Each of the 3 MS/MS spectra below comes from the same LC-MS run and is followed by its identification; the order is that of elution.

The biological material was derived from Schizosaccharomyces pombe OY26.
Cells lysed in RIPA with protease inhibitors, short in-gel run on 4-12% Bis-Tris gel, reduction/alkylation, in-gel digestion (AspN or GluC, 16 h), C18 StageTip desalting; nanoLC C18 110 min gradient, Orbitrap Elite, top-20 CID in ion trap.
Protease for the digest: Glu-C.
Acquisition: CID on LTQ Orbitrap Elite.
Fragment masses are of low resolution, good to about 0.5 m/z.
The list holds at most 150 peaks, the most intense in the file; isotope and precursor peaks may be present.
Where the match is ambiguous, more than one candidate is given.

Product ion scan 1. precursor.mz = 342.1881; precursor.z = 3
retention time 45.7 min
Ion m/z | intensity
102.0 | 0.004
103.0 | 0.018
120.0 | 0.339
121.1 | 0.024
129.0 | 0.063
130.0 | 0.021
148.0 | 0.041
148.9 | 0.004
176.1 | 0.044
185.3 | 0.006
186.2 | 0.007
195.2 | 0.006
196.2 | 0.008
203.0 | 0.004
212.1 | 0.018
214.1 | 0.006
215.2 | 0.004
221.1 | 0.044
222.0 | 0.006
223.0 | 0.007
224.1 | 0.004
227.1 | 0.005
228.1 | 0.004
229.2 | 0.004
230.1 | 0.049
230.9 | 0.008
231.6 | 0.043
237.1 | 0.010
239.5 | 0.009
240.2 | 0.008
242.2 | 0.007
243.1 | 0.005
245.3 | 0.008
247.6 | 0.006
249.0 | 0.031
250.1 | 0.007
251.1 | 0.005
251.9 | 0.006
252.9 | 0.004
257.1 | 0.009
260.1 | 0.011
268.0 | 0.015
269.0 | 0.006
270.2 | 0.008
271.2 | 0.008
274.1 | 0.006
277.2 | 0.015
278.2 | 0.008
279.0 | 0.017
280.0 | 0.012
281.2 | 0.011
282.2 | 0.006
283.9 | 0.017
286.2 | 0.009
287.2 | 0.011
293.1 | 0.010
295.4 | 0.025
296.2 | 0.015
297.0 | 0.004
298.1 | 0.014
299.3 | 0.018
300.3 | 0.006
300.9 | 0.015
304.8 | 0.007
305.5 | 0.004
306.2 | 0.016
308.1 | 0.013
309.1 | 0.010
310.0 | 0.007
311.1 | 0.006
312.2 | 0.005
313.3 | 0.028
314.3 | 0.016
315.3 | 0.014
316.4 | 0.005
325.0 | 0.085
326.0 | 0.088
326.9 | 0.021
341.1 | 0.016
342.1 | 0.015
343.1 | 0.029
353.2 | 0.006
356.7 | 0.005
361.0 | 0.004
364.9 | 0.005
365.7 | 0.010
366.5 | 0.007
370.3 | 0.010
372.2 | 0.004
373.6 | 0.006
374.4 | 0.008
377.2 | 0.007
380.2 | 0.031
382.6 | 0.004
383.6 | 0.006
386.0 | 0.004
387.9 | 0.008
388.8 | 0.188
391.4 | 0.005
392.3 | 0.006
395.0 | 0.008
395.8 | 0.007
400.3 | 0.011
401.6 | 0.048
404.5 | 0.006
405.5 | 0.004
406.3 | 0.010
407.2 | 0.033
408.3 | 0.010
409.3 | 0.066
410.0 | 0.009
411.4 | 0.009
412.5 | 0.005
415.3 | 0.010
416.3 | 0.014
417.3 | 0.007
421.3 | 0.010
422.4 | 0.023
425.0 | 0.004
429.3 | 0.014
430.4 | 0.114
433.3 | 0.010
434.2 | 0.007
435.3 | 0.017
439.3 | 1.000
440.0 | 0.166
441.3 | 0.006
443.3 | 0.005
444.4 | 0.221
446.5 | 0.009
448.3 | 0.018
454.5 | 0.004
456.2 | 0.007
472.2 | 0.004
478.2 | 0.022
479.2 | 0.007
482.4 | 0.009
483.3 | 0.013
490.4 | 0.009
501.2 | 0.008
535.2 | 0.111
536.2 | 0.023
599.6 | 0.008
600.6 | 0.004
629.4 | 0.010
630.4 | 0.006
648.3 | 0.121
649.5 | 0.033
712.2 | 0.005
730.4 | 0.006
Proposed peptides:
1. FTKLGAKME | 99%
Explained intensity: 53%
From protein: Cys-Gly metallodipeptidase dug1 (dug1, Q9P6I2)
Position in protein: 53-61
Assigned peaks: {"120.0": "immonium F", "148.0": "y(1)", "221.1": "a(2)", "249.0": "b(2)", "325.0": "y(6) 2+", "388.8": "y(7) 2+", "407.2": "y(3)", "408.3": "y(3) iso1", "430.4": "b(8)-H2O 2+ or y(8)-H2O 2+", "439.3": "y(8) 2+ or b(8) 2+", "478.2": "y(4)", "479.2": "y(4) iso1", "535.2": "y(5)", "536.2": "y(5) iso1", "648.3": "y(6)", "649.5": "y(6) iso1"}

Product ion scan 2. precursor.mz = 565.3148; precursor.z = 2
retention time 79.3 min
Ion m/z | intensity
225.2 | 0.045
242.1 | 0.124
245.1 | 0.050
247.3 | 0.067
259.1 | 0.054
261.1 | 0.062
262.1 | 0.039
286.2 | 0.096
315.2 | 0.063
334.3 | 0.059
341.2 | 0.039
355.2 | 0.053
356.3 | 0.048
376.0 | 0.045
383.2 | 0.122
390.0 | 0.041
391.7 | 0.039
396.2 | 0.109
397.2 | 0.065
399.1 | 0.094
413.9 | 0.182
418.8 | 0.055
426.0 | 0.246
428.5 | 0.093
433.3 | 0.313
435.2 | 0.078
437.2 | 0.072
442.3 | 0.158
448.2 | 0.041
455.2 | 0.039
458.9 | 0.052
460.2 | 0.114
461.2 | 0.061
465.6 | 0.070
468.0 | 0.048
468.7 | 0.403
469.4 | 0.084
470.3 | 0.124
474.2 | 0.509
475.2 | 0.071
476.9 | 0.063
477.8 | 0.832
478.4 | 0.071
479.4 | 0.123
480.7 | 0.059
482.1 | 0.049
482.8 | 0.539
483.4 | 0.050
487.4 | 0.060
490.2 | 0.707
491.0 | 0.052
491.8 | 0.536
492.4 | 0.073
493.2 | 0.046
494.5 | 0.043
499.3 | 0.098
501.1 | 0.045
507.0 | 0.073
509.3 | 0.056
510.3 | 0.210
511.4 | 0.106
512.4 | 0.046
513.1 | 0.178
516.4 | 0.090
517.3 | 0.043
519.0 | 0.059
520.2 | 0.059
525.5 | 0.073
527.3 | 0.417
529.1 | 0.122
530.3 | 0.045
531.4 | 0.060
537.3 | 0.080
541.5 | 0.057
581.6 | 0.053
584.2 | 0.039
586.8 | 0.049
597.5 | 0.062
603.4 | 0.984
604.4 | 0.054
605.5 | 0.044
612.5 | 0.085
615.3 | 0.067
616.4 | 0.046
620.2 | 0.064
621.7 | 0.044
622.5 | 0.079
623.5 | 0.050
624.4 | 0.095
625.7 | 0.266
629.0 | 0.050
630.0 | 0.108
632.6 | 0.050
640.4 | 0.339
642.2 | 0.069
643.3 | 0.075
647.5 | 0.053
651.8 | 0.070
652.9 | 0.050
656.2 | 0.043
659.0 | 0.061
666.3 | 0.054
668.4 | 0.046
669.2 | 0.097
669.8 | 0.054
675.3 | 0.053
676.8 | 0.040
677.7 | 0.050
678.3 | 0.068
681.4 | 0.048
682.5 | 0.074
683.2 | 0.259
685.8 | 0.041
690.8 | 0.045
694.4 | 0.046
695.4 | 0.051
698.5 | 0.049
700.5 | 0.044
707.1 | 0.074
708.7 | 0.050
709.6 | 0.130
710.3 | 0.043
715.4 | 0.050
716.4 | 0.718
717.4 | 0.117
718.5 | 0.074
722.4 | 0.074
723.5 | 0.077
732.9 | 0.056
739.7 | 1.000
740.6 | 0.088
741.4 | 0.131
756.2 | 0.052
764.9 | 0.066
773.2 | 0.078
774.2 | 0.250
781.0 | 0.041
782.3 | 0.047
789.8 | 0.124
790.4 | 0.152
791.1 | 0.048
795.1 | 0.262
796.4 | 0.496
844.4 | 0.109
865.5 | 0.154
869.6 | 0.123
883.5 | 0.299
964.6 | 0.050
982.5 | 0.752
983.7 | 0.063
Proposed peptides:
1. GDLQIIRSVE | 99%
Explained intensity: 34%
From protein: Isoleucine--tRNA ligase, cytoplasmic (irs1, O13651)
Position in protein: 938-947
Assigned peaks: {"286.2": "b(3)", "396.2": "b(4)-H2O", "479.4": "y(8) 2+", "490.2": "y(4)", "491.8": "b(9) 2+", "499.3": "a(5)", "509.3": "b(5)-H2O", "510.3": "b(5)-NH3", "527.3": "b(5)", "603.4": "y(5)", "604.4": "y(5) iso1", "640.4": "b(6)", "698.5": "y(6)-H2O", "716.4": "y(6)", "717.4": "y(6) iso1", "796.4": "b(7)", "844.4": "y(7)", "865.5": "b(8)-H2O", "883.5": "b(8)", "982.5": "b(9)", "983.7": "b(9) iso1"}

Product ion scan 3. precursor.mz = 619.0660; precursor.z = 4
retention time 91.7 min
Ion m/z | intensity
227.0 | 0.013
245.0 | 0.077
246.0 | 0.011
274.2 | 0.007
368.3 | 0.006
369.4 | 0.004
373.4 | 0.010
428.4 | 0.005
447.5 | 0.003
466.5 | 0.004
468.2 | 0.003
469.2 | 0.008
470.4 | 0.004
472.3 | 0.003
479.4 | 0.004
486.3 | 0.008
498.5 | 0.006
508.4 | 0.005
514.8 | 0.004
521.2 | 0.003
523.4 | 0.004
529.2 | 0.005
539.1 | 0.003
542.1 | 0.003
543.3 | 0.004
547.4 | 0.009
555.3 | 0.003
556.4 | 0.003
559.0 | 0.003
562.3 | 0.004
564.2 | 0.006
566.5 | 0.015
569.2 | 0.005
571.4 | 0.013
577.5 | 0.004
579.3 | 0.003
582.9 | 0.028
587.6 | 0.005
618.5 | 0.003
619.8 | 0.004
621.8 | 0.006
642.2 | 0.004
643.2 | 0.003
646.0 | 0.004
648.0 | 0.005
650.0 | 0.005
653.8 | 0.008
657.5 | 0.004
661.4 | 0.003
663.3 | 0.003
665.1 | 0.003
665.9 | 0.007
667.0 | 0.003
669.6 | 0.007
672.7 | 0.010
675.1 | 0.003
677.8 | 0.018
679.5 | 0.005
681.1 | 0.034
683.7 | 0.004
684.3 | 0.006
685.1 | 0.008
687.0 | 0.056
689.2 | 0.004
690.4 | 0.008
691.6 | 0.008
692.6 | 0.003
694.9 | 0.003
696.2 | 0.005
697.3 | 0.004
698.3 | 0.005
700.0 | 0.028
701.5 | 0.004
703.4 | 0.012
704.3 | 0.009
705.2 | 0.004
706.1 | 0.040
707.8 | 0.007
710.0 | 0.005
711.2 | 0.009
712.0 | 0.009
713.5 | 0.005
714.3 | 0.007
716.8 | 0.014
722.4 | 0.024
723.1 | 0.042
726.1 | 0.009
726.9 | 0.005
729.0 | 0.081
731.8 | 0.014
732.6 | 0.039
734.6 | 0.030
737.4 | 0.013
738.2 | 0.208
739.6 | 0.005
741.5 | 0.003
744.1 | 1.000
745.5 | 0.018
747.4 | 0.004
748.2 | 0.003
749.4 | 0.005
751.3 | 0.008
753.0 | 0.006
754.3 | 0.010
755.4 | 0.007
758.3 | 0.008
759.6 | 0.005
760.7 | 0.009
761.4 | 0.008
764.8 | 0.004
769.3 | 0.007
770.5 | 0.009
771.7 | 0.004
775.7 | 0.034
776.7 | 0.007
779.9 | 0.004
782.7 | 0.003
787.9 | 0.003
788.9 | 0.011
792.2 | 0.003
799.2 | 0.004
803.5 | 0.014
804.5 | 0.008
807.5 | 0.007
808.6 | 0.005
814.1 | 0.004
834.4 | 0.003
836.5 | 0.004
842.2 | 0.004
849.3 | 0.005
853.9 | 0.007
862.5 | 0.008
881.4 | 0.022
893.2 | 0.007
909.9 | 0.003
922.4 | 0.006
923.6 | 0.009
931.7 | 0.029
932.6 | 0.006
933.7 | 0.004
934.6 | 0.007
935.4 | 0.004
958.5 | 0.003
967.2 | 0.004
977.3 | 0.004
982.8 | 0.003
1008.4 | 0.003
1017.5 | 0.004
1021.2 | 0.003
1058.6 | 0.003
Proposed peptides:
1. GVRDYVLKYKDYLM(ox)TPVGNPE | 90%
Explained intensity: 53%
From protein: Fructose-bisphosphate aldolase (fba1, P36580)
Position in protein: 298-318
Assigned peaks: {"245.0": "y(2)", "687.0": "b(17) 3+", "738.2": "b(19)-NH3 3+ or b(19)-H2O 3+", "744.1": "b(19) 3+", "881.4": "b(14) 2+"}